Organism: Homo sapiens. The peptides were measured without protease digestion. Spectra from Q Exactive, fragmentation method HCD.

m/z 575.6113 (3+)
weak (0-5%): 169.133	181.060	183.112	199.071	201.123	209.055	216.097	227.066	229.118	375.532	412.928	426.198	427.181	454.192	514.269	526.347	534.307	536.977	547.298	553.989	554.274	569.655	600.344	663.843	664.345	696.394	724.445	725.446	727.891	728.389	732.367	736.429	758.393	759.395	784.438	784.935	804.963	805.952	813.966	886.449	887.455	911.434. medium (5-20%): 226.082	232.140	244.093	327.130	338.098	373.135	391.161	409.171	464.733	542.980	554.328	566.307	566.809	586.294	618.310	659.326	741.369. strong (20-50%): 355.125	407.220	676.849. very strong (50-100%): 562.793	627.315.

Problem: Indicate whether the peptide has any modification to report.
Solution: No, nothing to report.

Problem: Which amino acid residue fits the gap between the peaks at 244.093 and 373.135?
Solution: A gap of 129.042 fits glutamate (E), residue mass 129.043.

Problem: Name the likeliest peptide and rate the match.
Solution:
1. ENEVEPVDARPAADRG (secure, 99%)

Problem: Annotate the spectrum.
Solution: int. EV-CO 201.123, a2 216.097, b2-H2O 226.082, b2-NH3 227.066, int. EV 229.118, y2 232.140, b2 244.093, b3-H2O 355.125, b3 373.135, y8(2+) 407.220, b4-H2O 454.192, y9(2+) 464.733, y10(2+) 514.269, y11-NH3(2+) 554.274, y11(2+) 562.793, y6 586.294, y12-H2O(2+) 618.310, y12(2+) 627.315, y13(2+) 676.849, y14-H2O(2+) 732.367, y14(2+) 741.369, y9-NH3 911.434

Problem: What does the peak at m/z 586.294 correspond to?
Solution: Peak at m/z 586.294, assigned y6: the last 6 residues (PAADRG), charge 1+.

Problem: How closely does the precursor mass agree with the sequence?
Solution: The theoretical m/z is 575.6115, which gives an error of -0.3 ppm.

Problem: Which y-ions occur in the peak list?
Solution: y2, y6, y8, y9, y10, y11, y12, y13 and y14.